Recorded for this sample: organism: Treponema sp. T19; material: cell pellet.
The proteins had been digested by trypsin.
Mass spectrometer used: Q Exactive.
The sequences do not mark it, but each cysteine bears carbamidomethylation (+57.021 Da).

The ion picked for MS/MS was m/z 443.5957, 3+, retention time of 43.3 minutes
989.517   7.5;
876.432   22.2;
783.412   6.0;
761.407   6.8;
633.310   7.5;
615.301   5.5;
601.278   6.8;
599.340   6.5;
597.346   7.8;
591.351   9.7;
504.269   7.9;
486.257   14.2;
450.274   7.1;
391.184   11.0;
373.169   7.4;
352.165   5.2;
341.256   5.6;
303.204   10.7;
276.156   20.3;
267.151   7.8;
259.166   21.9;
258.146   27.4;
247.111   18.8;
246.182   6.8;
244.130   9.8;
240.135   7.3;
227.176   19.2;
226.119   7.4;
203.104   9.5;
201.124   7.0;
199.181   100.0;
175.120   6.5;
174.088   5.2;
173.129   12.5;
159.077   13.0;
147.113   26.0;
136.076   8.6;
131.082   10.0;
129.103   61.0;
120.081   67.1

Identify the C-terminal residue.
K, lysine.

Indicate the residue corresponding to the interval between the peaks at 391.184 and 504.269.
The residue mass of leucine or isoleucine (L/I) is 113.084, which matches the gap of 113.085.

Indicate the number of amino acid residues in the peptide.
It contains 11 residues.

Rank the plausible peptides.
LIIIDKEIDEK (0.99)

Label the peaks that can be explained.
129.103 [y(1)-H2O], 147.113 [y(1)], 199.181 [a(2)], 227.176 [b(2)], 244.130 [internal-DK], 258.146 [y(2)-H2O], 276.156 [y(2)], 373.169 [y(3)-H2O], 391.184 [y(3)], 486.257 [y(4)-H2O], 504.269 [y(4)], 599.340 [y(10)-H2O^2+], 615.301 [y(5)-H2O], 633.310 [y(5)], 761.407 [y(6)], 876.432 [y(7)], 989.517 [y(8)]

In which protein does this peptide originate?
Phosphoglucomutase (HMPREF9195_01812, A0AA87NTH3, Treponema medium), residues 204 to 214.

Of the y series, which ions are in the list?
y1, y2, y3, y4, y5, y6, y7 and y8.